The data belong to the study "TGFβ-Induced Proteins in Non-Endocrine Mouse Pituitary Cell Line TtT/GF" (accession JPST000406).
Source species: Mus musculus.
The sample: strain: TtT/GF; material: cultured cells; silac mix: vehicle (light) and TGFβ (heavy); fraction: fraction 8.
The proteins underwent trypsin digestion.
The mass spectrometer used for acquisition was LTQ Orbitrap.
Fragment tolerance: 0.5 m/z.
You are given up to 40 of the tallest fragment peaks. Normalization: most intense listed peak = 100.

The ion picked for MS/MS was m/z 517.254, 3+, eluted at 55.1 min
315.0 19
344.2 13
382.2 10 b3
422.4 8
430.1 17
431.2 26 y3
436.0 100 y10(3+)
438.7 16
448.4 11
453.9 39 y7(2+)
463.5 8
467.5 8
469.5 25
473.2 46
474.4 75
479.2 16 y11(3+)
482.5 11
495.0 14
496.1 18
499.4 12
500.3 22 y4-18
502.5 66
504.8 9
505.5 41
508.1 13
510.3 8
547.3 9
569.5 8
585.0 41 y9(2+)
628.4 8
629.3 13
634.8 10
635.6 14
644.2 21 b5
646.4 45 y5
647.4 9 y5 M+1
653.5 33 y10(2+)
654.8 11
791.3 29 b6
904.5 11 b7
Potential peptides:
  DEHFDFIQSHIR(+6.02) (secure)
Mods: a heavy SILAC label on R12
Elemental formula: C63[13C]6H98N20O21
Theoretical neutral mass: 1548.7417 Da
Intensity explained: 44%
Backbone bonds with an ion: 7 of 11
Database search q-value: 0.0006
Precursor neutral mass: 1548.740 Da